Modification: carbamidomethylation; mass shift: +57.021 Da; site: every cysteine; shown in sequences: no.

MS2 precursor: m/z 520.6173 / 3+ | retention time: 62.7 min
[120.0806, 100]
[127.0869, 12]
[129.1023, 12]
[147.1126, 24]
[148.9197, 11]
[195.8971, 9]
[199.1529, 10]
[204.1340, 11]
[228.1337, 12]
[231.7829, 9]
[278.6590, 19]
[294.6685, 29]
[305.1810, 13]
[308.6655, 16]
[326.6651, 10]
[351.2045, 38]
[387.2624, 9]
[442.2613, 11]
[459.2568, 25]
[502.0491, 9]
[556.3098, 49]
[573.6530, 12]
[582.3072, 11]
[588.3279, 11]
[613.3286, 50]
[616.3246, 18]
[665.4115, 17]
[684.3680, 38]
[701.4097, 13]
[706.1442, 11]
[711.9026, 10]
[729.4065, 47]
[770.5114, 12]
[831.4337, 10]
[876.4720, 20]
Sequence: M[Oxidation]AGRALLFAGPPGTGK (0.99)
Mass error: +0.7 ppm
Intensity explained: 69%
Backbone bonds with an ion: 9 of 15
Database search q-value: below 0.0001
From protein: RuvB-like helicase (LOC113495045, A0A7E5VM91)
Protein positions: 61-76
Precursor neutral mass: 1558.830 Da
Stretches of unproven order: M1-L6, P12-G13
Explained peaks: y1 at 147.11, y2 at 204.13, y3 at 305.18, y5 at 459.26, y6 at 556.31, y6++ at 278.66, y7 at 613.33, y8 at 684.37, y9 at 831.43, b6 at 616.32, b6++ at 308.67, b7 at 729.41, b8 at 876.47, y1-H2O at 129.10, b7-CH4SO at 665.41, a6 at 588.33, a7 at 701.41, Imm-F at 120.08

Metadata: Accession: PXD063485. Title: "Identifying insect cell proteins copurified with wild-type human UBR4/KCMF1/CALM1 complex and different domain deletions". The sample is from Trichoplusia ni. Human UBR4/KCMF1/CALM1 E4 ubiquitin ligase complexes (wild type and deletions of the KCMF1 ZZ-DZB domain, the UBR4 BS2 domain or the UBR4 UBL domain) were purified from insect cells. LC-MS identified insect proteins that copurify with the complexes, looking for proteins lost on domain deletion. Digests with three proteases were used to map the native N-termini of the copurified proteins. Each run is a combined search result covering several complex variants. Experimental condition: strain: High Five cells; material: purified recombinant human UBR4/KCMF1/CALM1 complex with copurified insect proteins; extract: HisTrap affinity and size-exclusion purification. The digestion used trypsin. Precursors were fragmented using HCD; instrument: Orbitrap Exploris 480.